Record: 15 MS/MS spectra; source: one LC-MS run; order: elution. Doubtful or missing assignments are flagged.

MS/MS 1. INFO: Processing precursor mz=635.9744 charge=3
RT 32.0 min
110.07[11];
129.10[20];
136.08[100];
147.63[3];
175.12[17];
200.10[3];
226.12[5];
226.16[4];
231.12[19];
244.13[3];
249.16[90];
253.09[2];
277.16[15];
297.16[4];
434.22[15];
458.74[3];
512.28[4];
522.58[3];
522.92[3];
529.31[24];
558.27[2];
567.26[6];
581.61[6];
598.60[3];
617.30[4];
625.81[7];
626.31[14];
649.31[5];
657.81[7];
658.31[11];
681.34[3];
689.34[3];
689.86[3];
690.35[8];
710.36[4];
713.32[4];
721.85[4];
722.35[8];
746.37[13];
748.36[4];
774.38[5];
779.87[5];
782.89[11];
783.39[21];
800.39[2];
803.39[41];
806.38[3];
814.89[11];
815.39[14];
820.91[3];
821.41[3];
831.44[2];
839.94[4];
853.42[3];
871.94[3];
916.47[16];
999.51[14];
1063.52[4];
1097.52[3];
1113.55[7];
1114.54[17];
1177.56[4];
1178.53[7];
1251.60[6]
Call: YIADKHN[Deamidated]M[Oxidation]LGGC[Carbamidomethyl]PKER (prob. 0.95)
Interpreted peaks:
H immonium 110.07
Y immonium 136.08
y1 175.12
int. PK 226.16
int. DK 244.13
a2 249.16
b2 277.16
y8^2+ 458.74
y4-17 512.28
y4 529.31
y11-64^2+ 626.31
y11-18^2+ 649.31
y11^2+ 658.31
y5 689.34
y12-64^2+ 690.35
b6-18 710.36
y12^2+ 722.35
y6 746.37
y13^2+ 779.87
y14-64^2+ 783.39
y7 803.39
y14-18^2+ 806.38
y14^2+ 815.39
y15^2+ 871.94
y8 916.47
y9-64 999.51
y9 1063.52
y10-64 1114.54
y10 1178.53
y11-64 1251.60

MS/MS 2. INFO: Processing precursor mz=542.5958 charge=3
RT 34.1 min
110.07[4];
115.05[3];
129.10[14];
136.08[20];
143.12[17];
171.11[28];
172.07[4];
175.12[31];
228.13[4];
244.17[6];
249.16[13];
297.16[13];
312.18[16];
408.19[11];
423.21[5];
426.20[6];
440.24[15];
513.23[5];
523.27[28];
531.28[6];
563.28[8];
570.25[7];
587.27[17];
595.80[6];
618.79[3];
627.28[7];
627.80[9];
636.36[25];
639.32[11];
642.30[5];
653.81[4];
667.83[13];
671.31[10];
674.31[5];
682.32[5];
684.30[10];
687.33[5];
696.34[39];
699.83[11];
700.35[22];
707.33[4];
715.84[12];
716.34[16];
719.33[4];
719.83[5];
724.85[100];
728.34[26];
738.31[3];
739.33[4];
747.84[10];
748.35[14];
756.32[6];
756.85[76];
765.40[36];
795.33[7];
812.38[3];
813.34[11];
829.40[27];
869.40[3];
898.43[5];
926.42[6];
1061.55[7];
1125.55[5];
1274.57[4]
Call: LGGGSED[Dehydrated]AKEIM[Oxidation]QHR (prob. 0.90)
Interpreted peaks:
H immonium 110.07
int. GG 115.05
a2 143.12
b2 171.11
int. GGG 172.07
y1 175.12
b3 228.13
int. D[Dehydrated]AK 297.16
y2 312.18
y3-17 423.21
int. ED[Dehydrated]AK 426.20
y3 440.24
y4-64 523.27
y9-64^2+ 531.28
y9^2+ 563.28
y4 587.27
y10-64^2+ 595.80
y10-18^2+ 618.79
y10^2+ 627.80
y5-64 636.36
y11-64^2+ 639.32
y12-64^2+ 667.83
y11^2+ 671.31
y13-64^2+ 696.34
y12^2+ 699.83
y13-18^2+ 719.33
y13-18^2+ iso1 719.83
y14-64^2+ 724.85
y13^2+ 728.34
y14-18^2+ 747.84
y14-18^2+ iso1 748.35
y14^2+ 756.85
y6-64 765.40
y6-17 812.38
y6 829.40
a10 898.43
b10 926.42
y9-64 1061.55
y9 1125.55

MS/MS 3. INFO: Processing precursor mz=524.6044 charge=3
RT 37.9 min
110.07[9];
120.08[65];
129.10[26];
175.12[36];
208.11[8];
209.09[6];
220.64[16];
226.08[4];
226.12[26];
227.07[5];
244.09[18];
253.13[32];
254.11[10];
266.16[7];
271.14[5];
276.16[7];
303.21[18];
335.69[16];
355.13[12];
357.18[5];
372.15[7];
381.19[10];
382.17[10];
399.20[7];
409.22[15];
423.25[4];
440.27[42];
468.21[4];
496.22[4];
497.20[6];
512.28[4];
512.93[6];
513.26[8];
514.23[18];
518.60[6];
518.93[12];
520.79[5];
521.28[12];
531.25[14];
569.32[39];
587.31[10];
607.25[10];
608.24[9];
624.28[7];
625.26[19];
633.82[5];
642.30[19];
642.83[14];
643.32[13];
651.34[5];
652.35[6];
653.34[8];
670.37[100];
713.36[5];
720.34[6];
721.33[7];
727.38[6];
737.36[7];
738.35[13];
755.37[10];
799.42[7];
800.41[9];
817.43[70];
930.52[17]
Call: [Formyl]-NKQDQLFTEHKR (prob. 0.90)
Interpreted peaks:
H immonium 110.07
F immonium 120.08
y1 175.12
y3^2+ 220.64
int. QD 244.09
b2-18 253.13
b2-17 254.11
int. HK 266.16
b2 271.14
y4-18^2+ 276.16
y2 303.21
y5^2+ 335.69
int. DQL 357.18
int. QDQ 372.15
b3-18 381.19
b3-17 382.17
b3 399.20
y6^2+ 409.22
y3-17 423.25
y3 440.27
b4-17 497.20
b4 514.23
precursor-18^3+ 518.60
precursor-17^3+ 518.93
y8-18^2+ 520.79
y8-17^2+ 521.28
y4 569.32
y9^2+ 587.31
b5-18 624.28
b5-17 625.26
y10-17^2+ 642.83
y10^2+ 651.34
y5-18 652.35
y5-17 653.34
y5 670.37
a6 727.38
b6-18 737.36
b6-17 738.35
b6 755.37
y6-18 799.42
y6-17 800.41
y6 817.43
y7 930.52

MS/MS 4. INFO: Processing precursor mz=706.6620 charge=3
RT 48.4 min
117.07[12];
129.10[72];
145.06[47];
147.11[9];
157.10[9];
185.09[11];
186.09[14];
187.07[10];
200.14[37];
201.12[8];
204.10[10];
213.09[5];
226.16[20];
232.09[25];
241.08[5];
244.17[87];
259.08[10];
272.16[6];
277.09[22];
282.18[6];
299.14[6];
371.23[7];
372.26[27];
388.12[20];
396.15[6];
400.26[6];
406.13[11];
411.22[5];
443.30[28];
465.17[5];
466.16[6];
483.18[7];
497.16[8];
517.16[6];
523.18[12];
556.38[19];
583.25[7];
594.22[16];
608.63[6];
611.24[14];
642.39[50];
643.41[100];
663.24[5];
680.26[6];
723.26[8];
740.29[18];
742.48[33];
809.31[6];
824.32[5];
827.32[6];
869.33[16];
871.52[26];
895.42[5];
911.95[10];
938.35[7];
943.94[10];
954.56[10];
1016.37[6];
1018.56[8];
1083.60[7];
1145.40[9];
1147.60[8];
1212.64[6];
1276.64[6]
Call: SGSPSD[Dehydrated]NSGAEEM[Oxidation]EVSLAKPK (prob. 0.60) or SGSPS[Dehydrated]DNSGAEEM[Oxidation]EVSLAKPK (prob. 0.15) or SGSPSDNS[Dehydrated]GAEEM[Oxidation]EVSLAKPK (prob. 0.15)
Same sequence; the site is what is uncertain.
Interpreted peaks, assuming the first:
a2 117.07
y1-18 129.10
b2 145.06
y1 147.11
int. SP-28 157.10
int. SP 185.09
int. AK 200.14
int. SL 201.12
a3 204.10
y2-18 226.16
b3 232.09
y2 244.17
int. EM[Oxidation]-18 259.08
int. SLA 272.16
int. EM[Oxidation] 277.09
int. VSLA 371.23
y3 372.26
int. EEM[Oxidation]-18 388.12
int. PSD[Dehydrated]N 396.15
int. SLAK 400.26
int. EEM[Oxidation] 406.13
y4 443.30
int. PSD[Dehydrated]NS 483.18
y5 556.38
y6 643.41
y7 742.48
b10-18 824.32
y8 871.52
y17^2+ 895.42
y18-64^2+ 911.95
y18^2+ 943.94
y9-64 954.56
y9 1018.56
y10-64 1083.60
y10 1147.60
y11-64 1212.64
y11 1276.64

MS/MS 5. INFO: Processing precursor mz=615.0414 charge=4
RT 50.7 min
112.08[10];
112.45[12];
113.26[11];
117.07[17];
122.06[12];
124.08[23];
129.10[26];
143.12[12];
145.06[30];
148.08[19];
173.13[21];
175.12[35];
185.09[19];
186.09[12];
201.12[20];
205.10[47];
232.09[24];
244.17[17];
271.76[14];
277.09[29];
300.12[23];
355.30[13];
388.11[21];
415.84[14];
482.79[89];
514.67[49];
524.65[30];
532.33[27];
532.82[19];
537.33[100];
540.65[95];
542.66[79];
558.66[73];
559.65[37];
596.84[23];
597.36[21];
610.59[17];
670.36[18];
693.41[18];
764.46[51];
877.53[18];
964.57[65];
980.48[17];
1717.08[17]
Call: SGSPSDNSGAEEM[Oxidation]EVSLAK[Formyl]PKHR (prob. 0.85) or something else (prob. 0.15)
Interpreted peaks:
a2 117.07
b2 145.06
y1 175.12
b3 232.09
int. PSD 300.12
y8^2+ 482.79
y9^2+ 532.33
y4 537.33
y10^2+ 596.84
y11^2+ 670.36
y5 693.41
y6 764.46
y7 877.53
y8 964.57

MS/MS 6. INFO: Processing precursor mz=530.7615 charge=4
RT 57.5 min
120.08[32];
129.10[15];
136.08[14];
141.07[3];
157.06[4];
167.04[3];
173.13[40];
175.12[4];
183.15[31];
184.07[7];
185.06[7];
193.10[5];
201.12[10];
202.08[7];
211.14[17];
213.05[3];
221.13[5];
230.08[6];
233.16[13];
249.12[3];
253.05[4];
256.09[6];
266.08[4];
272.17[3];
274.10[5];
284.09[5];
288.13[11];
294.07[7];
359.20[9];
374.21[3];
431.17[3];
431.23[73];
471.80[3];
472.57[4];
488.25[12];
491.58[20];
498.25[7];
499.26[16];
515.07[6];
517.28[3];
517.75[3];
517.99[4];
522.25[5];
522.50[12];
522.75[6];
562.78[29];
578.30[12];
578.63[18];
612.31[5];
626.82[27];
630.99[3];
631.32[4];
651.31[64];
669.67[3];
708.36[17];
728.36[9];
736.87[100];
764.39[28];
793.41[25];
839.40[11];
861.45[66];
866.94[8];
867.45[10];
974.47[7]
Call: NDGTFIGYKERPQDVD[Dehydrated]QR (prob. 0.75) or NDGTFIGYKERPQD[Dehydrated]VDQR (prob. 0.10) or something else (prob. 0.15)
Same sequence; the site is what is uncertain.
Interpreted peaks, assuming the first:
F immonium 120.08
Y immonium 136.08
y1 175.12
a2 202.08
b2-17 213.05
b2 230.08
int. DGT-18 256.09
int. DGT 274.10
y11^3+ 472.57
y12^3+ 491.58
y8^2+ 498.25
y4 499.26
y9^2+ 562.78
y14^3+ 578.30
y14^3+ iso1 578.63
y10^2+ 626.82
y16^3+ 630.99
y11^2+ 708.36
y12-17^2+ 728.36
y12^2+ 736.87
y13^2+ 793.41
y7 839.40
y14^2+ 866.94
y14^2+ iso1 867.45

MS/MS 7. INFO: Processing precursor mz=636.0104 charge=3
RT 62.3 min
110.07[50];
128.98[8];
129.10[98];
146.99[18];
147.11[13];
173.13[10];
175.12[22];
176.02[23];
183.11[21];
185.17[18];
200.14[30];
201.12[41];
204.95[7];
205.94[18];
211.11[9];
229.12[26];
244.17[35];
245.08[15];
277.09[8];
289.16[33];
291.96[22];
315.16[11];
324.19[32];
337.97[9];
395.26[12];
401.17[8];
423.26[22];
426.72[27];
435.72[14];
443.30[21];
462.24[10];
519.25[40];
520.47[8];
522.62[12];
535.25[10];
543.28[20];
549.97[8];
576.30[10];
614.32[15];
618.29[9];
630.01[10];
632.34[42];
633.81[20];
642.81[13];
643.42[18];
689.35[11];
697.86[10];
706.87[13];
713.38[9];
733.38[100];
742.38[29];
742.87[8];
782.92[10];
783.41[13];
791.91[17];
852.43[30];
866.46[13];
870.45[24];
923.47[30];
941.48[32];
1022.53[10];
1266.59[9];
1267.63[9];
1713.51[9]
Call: unassigned

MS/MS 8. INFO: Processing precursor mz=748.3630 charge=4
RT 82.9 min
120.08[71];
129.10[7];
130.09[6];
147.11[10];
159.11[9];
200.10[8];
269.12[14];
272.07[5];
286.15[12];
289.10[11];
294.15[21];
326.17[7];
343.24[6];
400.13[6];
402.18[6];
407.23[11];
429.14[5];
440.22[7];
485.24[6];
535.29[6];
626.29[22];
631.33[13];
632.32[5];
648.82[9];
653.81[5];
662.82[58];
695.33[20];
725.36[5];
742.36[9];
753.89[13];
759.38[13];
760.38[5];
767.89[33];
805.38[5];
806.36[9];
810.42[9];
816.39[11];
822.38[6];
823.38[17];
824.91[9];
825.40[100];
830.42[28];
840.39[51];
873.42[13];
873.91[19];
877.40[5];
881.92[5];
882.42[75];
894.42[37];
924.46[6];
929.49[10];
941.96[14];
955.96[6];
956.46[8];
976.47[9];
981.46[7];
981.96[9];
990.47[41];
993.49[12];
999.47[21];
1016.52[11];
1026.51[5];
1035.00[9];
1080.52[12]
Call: ERPQDVDQREAPLN[Deamidated]NFSVAQC[Carbamidomethyl]QLM[Oxidation]K (prob. 0.65) or ERPQDVDQREAPLNN[Deamidated]FSVAQC[Carbamidomethyl]QLM[Oxidation]K (prob. 0.30)
Same sequence; the site is what is uncertain.
Interpreted peaks, assuming the first:
F immonium 120.08
y1-18 129.10
y1-17 130.09
y1 147.11
int. AQ 200.10
b2-17 269.12
b2 286.15
int. QC[Carbamidomethyl] 289.10
y2 294.15
int. PLN[Deamidated] 326.17
y3-64 343.24
int. C[Carbamidomethyl]QL 402.18
y3 407.23
int. PQDV 440.22
y4 535.29
b5 626.29
y5-64 631.33
b11-18^2+ 653.81
b11^2+ 662.82
y5 695.33
b6 725.36
y6-64 759.38
b13^2+ 767.89
y6-17 806.36
b14-18^2+ 816.39
b7-18 822.38
y6 823.38
b14^2+ 825.40
y7-64 830.42
b7 840.39
b15-18^2+ 873.42
b15-17^2+ 873.91
y7-17 877.40
b15^2+ 882.42
y7 894.42
y8-64 929.49
b16^2+ 955.96
b16^2+ iso1 956.46
b17-18^2+ 990.47
y8 993.49
b17^2+ 999.47
y9-64 1016.52
y9 1080.52

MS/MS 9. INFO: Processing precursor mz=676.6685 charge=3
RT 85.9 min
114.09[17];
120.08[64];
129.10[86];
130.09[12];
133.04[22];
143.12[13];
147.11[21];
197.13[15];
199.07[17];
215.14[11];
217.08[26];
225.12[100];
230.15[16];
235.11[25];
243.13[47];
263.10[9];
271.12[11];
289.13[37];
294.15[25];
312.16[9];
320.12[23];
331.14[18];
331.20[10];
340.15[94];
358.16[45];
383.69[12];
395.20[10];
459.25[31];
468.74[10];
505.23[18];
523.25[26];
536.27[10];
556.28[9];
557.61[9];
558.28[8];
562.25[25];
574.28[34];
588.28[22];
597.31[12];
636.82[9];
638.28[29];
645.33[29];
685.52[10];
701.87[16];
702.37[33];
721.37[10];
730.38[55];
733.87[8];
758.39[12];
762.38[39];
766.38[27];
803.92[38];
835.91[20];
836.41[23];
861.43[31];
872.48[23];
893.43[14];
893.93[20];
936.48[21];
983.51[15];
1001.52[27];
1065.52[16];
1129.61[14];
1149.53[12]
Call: [Formyl]-ITDFGLC[Carbamidomethyl]KEGIKDGATM[Oxidation]K (prob. 0.90)
Interpreted peaks:
a1 114.09
F immonium 120.08
y1-18 129.10
y1-17 130.09
C(cam) immonium 133.04
y1 147.11
int. TD-18 199.07
a2 215.14
int. TD 217.08
b2-18 225.12
y2-64 230.15
int. DF-28 235.11
b2 243.13
int. DF 263.10
int. C[Carbamidomethyl]K 289.13
y2 294.15
int. DFG 320.12
int. GLC[Carbamidomethyl] 331.14
y3-64 331.20
b3-18 340.15
b3 358.16
y7^2+ 383.69
y3 395.20
y5-64 459.25
y9^2+ 468.74
b4 505.23
y5 523.25
y15^3+ 557.61
b5 562.25
y6-64 574.28
y11^2+ 597.31
y6 638.28
y13-64^2+ 701.87
y7-64 702.37
y14-64^2+ 730.38
y13^2+ 733.87
y14^2+ 762.38
y7 766.38
y15-64^2+ 803.92
y15^2+ 835.91
y15^2+ iso1 836.41
y16-64^2+ 861.43
y9-64 872.48
y16^2+ 893.43
y16^2+ iso1 893.93
y9 936.48
y10-64 1001.52
y10 1065.52
b10 1149.53

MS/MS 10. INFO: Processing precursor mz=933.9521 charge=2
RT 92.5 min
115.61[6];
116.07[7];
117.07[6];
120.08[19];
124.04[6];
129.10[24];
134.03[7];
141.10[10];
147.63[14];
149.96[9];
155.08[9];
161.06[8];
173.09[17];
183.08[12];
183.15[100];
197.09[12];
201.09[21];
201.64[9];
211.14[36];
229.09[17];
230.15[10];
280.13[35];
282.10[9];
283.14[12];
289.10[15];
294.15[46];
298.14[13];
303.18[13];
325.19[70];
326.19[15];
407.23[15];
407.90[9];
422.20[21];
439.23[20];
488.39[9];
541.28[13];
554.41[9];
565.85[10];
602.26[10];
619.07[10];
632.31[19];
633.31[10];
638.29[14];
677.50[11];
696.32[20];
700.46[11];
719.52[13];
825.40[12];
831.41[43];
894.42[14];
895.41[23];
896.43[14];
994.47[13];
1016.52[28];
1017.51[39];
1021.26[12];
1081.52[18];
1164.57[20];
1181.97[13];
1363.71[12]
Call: EAPLNNFSVAQC[Carbamidomethyl]Q[Deamidated]LM[Oxidation]K (prob. 0.75) or EAPLNNFSVAQC[Carbamidomethyl]QLM[Oxidation]K via the M+1 peak (prob. 0.10) or something else (prob. 0.15)
Deamidation and a 13C precursor both add about 1 Da.
Interpreted peaks, assuming the first:
F immonium 120.08
y1-18 129.10
a2 173.09
b2-18 183.08
b2 201.09
y2-64 230.15
b3-18 280.13
y2 294.15
b3 298.14
int. PLN 325.19
y3 407.23
int. PLNN 439.23
y5-64 632.31
y5 696.32
y14-17^2+ 825.40
y7-64 831.41
y7 895.41
y8 994.47
y9-64 1017.51
y9 1081.52
y10-64 1164.57

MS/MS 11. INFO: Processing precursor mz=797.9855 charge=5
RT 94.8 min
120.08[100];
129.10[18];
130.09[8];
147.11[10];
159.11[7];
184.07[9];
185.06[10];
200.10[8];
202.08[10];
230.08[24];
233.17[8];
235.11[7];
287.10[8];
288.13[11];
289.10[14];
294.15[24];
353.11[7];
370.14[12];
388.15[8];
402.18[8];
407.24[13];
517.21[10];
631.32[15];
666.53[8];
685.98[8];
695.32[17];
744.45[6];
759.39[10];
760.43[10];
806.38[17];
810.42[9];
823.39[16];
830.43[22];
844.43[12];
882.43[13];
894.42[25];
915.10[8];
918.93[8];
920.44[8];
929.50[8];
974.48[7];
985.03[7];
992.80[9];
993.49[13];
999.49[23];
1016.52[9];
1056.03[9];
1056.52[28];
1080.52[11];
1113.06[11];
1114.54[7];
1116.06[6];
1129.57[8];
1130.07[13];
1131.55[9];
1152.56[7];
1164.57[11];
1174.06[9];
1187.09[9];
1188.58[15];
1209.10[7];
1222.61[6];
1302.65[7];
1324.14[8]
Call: NDGTFIGYKERPQ[Deamidated]DVDQREAPLNNFSVAQC[Carbamidomethyl]QLM[Oxidation]K (prob. 0.25) or NDGTFIGYKERPQDVDQREAPLNN[Deamidated]FSVAQC[Carbamidomethyl]QLM[Oxidation]K (prob. 0.20) or NDGTFIGYKERPQDVDQREAPLN[Deamidated]NFSVAQC[Carbamidomethyl]QLM[Oxidation]K (prob. 0.15) or NDGTFIGYKERPQDVDQREAPLNNFSVAQC[Carbamidomethyl]QLM[Oxidation]K via the M+1 peak (prob. 0.15) or something else (prob. 0.25)
Interpreted peaks, assuming the first:
F immonium 120.08
y1-18 129.10
y1-17 130.09
y1 147.11
int. AQ 200.10
a2 202.08
b2 230.08
int. FS 235.11
b3 287.10
int. QC[Carbamidomethyl] 289.10
y2 294.15
b4-18 370.14
b4 388.15
int. C[Carbamidomethyl]QL 402.18
y3 407.24
b5-18 517.21
y5-64 631.32
y5 695.32
y6-64 759.39
y6 823.39
y7-64 830.43
b22^3+ 844.43
b23^3+ 882.43
y7 894.42
b16^2+ 918.93
b24^3+ 920.44
y8 993.49
y9-64 1016.52
y9 1080.52
y20-17^2+ 1174.06

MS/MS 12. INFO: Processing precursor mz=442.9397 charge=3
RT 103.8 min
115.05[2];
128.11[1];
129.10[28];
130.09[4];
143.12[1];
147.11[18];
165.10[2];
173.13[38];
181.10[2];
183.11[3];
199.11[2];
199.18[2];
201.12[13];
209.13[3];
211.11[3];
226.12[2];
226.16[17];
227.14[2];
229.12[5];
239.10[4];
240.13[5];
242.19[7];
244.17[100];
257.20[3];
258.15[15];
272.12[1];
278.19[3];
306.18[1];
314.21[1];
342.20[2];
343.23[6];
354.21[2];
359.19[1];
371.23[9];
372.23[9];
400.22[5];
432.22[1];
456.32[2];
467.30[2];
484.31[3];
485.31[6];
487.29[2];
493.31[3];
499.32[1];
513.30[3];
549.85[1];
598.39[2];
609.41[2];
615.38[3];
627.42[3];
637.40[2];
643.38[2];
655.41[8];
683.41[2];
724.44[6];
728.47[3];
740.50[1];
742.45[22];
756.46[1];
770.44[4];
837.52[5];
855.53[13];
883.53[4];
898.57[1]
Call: no confident match

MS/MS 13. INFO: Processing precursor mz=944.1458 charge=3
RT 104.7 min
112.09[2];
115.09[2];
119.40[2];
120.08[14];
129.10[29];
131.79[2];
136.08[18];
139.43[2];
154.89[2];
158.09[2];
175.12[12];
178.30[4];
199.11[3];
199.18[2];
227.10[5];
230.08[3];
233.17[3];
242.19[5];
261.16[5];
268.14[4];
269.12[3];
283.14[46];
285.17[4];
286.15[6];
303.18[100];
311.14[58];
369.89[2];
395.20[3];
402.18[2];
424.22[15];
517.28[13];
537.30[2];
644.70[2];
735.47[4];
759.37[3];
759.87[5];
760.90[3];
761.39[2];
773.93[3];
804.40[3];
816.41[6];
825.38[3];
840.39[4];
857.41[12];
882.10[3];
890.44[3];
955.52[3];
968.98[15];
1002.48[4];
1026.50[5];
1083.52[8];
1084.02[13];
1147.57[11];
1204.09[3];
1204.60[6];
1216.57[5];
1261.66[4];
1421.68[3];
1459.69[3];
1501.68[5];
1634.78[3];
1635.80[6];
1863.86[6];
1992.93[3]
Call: YFLLKNDGTFIGYK[Formyl]ERPQDVDQR (prob. 0.85) or something else (prob. 0.15)
Interpreted peaks:
R-17 immonium 112.09
F immonium 120.08
Y immonium 136.08
y1-17 158.09
y1 175.12
int. ND 230.08
int. FL-28 233.17
int. LK 242.19
int. FL 261.16
a2 283.14
y2-18 285.17
y2-17 286.15
y2 303.18
b2 311.14
b3 424.22
y4 517.28
b4 537.30
y12^2+ 759.87
y13^2+ 816.41
y7-17 840.39
y7 857.41
y16^2+ 968.98
y17^2+ 1026.50
y18^2+ 1083.52
y18^2+ iso1 1084.02
y19^2+ 1147.57

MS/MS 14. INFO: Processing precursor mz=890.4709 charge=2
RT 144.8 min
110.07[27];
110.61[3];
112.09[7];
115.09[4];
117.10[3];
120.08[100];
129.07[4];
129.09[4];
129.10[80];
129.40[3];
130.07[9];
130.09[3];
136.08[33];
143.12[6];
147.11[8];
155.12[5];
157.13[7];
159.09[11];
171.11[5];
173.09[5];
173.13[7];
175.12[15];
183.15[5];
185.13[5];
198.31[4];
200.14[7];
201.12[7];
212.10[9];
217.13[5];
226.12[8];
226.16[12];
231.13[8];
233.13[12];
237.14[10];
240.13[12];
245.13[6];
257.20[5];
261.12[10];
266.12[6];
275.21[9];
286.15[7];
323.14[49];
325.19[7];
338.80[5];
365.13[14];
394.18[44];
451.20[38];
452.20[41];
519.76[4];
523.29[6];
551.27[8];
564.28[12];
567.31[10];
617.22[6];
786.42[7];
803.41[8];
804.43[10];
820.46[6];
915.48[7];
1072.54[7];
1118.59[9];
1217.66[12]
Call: [Formyl]-FFAGIVWQHVYEKK (prob. 0.90)
Interpreted peaks:
H immonium 110.07
F immonium 120.08
int. AG 129.07
y1-18 129.10
y1-17 130.09
Y immonium 136.08
int. GI-28 143.12
y1 147.11
W immonium 159.09
int. GI 171.11
int. HV 237.14
y2-18 257.20
int. QH 266.12
y2 275.21
b2 323.14
b3 394.18
b4 451.20
int. WQH 452.20
int. VWQH 551.27
b5 564.28
y4 567.31
y6-17 786.42

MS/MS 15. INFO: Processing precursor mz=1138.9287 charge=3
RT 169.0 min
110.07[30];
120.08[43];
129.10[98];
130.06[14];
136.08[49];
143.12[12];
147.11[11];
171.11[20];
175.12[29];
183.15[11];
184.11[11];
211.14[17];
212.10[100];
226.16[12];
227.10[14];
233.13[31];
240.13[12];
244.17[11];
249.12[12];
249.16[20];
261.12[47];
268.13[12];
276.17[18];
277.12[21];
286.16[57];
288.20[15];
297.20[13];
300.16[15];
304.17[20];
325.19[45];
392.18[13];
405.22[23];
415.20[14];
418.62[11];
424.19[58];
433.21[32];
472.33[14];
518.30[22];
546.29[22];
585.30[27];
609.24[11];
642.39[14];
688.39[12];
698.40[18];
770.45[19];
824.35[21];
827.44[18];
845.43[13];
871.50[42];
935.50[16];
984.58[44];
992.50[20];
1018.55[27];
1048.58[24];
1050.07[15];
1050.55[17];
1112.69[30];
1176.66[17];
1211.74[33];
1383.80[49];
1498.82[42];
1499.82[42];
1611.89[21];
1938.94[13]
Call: K[Formyl]FELGLEFPNLPYYIDGDVKLTQSM[Oxidation]AIIR (prob. 0.30) or something else (prob. 0.70)
Interpreted peaks:
F immonium 120.08
a1 129.10
Y immonium 136.08
y1 175.12
a2 276.17
b2-18 286.16
y2 288.20
int. ELG 300.16
b2 304.17
int. PNL 325.19
int. YID 392.18
a3 405.22
b3-18 415.20
int. PYY 424.19
b3 433.21
y4 472.33
a4 518.30
b4 546.29
b5-18 585.30
y6-64 642.39
y6-18 688.39
y7-64 770.45
b7-18 827.44
b7 845.43
y8-64 871.50
y8 935.50
y9-64 984.58
b8 992.50
y9 1048.58
y10-64 1112.69
y10 1176.66
y11-64 1211.74
y13-64 1383.80
y14-64 1498.82
y14-64 iso1 1499.82

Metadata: The sample was obtained from Homo sapiens. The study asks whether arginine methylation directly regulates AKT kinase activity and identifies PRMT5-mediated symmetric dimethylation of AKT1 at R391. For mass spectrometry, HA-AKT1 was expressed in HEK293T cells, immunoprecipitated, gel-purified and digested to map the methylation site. Sample conditions: strain: HEK293T; material: cells; genotype: HA-AKT1 overexpression; time: 48 h post transfection; extract: HA immunoprecipitation, AKT1 gel band. Enzymatic digestion was performed using trypsin. Instrument = Orbitrap Fusion Lumos; fragmentation = HCD.